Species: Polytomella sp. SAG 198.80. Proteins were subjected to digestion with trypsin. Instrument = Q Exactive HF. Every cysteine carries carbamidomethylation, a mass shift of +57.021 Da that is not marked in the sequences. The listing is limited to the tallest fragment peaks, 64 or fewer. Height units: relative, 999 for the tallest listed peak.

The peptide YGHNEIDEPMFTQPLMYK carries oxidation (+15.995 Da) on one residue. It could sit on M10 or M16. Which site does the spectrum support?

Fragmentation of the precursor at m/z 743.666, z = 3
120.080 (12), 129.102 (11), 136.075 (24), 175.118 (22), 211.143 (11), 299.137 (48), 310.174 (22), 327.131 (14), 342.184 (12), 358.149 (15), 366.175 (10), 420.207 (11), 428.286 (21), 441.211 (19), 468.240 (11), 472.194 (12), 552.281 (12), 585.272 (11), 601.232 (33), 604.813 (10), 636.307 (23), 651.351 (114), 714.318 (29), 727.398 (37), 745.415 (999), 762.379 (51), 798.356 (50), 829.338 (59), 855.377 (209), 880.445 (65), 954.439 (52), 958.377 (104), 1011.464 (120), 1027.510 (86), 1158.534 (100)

Agreement with y5 at 651.351, y7 at 880.445 and y8 at 1027.510 is found for M10 but not for M16. The modification resides on M10; written in full, YGHNEIDEPM[+15.9949]FTQPLMYK.

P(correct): 0.99
Fragment ions:
651.35 y5
958.38 b8
1027.51 y8
880.45 y7
829.34 b7
762.38 y6-NH3
601.23 b5
714.32 b6
136.08 Y immonium
636.31 y10^2
310.17 y2
441.21 y3
358.15 b3
342.18 internal-PLM
472.19 b4
120.08 F immonium
129.10 y1-H2O